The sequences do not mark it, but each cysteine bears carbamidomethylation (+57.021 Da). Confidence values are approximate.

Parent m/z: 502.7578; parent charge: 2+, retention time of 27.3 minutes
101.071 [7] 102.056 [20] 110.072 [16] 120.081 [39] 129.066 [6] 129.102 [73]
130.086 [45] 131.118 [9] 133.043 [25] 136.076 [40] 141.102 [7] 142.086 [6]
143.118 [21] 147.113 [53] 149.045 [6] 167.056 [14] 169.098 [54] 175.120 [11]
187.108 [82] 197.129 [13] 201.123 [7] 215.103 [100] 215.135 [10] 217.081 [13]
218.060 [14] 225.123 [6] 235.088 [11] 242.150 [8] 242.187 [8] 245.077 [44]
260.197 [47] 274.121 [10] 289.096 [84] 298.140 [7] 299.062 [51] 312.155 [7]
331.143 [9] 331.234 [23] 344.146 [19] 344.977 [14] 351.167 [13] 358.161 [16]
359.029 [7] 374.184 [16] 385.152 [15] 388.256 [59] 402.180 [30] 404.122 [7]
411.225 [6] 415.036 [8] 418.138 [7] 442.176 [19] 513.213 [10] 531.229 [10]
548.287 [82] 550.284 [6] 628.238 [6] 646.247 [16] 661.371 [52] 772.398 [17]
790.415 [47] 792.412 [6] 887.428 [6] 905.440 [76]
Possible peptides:
- VDELCGALK - 99%
Formula: C42H73N11O15S; Monoisotopic mass: 1003.5008 Da; Cleavages seen: 8 of 8; Protein's organism: Homo sapiens; Observed mass: 1003.501 Da; Stretches of unproven order: none
Explained peaks: {"y1 +K": 147.113, "y2 +L": 260.197, "y3 +A": 331.234, "y4 +G": 388.256, "y5 +C": 548.287, "y6 +L": 661.371, "y7 +E": 790.415, "y8 +D": 905.440, "b2 +VD": 215.103, "b3 +E": 344.146, "y1-H2O": 129.102, "y1-NH3": 130.086, "y2-H2O": 242.187, "y7-H2O": 772.398, "y8-H2O": 887.428, "a2": 187.108, "int GA-CO": 101.071, "int GA": 129.066, "int DE-CO": 217.081, "int CG": 218.060, "int GAL": 242.150, "int DE": 245.077, "int LC": 274.121, "int CGA": 289.096, "int LCG": 331.143, "int DEL": 358.161, "int LCGA": 402.180, "imm E": 102.056, "imm C(cam)": 133.043}

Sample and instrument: The sample was obtained from Homo sapiens. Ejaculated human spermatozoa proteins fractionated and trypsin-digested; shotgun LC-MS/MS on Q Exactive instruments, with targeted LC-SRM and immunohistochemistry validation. The sample: material: ejaculated spermatozoa. The peptides result from digestion with trypsin. For these spectra the fragmentation method was HCD.